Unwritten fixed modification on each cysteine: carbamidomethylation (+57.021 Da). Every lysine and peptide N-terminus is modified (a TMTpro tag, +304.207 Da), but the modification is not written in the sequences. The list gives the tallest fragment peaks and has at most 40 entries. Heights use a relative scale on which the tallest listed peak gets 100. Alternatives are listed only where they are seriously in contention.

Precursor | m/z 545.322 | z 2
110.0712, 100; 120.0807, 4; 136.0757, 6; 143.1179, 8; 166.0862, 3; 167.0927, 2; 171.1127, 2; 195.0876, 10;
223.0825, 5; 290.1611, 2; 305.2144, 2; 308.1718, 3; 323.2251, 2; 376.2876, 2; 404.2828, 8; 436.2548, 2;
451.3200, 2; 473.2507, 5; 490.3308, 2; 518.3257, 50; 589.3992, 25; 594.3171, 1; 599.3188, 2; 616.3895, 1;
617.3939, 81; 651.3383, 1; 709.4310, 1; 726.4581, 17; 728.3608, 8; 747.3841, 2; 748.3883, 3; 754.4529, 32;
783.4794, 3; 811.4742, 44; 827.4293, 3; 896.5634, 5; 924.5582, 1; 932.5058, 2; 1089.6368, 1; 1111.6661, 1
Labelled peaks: {"166.09": "y1 +F", "473.25": "y4 +HGI", "404.28": "b1 +V", "518.33": "b2 +N", "617.39": "b3 +V", "754.45": "b4 +H", "811.47": "b5 +G", "924.56": "b6 +I", "376.29": "a1", "490.33": "a2", "589.40": "a3", "726.46": "a4", "783.48": "a5", "896.56": "a6", "1089.64": "prec", "143.12": "GI-CO internal", "167.09": "HG-CO internal", "171.11": "GI internal", "195.09": "HG internal", "308.17": "HGI internal", "110.07": "imm(H)", "120.08": "imm(F)", "305.21": "intact tag"}
Possible identities:
1) VNVHGIF: highly likely
Elemental formula: C45[13C]7H81N11[15N]2O12 | Calculated monoisotopic mass: 1088.6303 Da | Matched intensity: 90% | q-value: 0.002 | Measured neutral mass: 1088.629 Da | Specificity: one end was not made by the enzyme

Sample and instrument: Biological source: Rattus norvegicus. Conditions of this sample: material: hippocampus; time: aged (70 weeks old at start); tmt mix: ethanol gavage and water gavage rats; fraction: 9. For digestion, trypsin was used. Spectra were acquired on Q Exactive HF.